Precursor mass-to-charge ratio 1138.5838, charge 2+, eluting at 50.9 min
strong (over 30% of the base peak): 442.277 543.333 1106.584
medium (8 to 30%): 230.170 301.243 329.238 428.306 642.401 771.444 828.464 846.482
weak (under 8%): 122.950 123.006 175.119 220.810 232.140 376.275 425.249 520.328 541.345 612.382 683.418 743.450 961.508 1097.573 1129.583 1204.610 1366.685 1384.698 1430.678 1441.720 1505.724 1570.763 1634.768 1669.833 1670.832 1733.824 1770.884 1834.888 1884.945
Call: [TMT6plex]-VVDVEGPM[Oxidation]GWDYAAVPLGR
Certainty: 0.99
Formula: C100[13C]4H159N24[15N]O30S; Mass error: +0.9 ppm; Cleavages seen: 16 of 18; Protein: Bacteriocin (DQK91_03030, A0A6P1ZMJ8); Protein positions: 36-54; Protein's organism: Oceanidesulfovibrio marinus; Observed mass: 2275.153 Da
Annotation:
mz,ion
175.12,y1
230.17,intact tag
232.14,y2
301.24,a1
329.24,b1
425.25,y4-NH3
428.31,b2
442.28,y4
541.35,y5
543.33,b3
612.38,y6
642.40,b4
683.42,y7
743.45,a5
771.44,b5
828.46,b6
846.48,y8
961.51,y9
1106.58,p-CH4SO^2
1129.58,b9
1204.61,y11
1366.69,b11-CH4SO
1384.70,y13-CH4SO
1430.68,b11
1441.72,y14-CH4SO
1505.72,y14
1570.76,y15-CH4SO
1634.77,y15
1669.83,y16-CH4SO
1670.83,y16-CH4SO M+1
1733.82,y16
1770.88,b15-CH4SO
1834.89,b15

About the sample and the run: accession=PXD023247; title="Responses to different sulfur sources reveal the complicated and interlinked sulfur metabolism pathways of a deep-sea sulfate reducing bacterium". Sample: Oceanidesulfovibrio marinus. The sample: run type: fraction series; strain: CS1; material: cells. Proteins were cut into peptides with trypsin. MS instrument: Q Exactive Plus | fragmentation: HCD.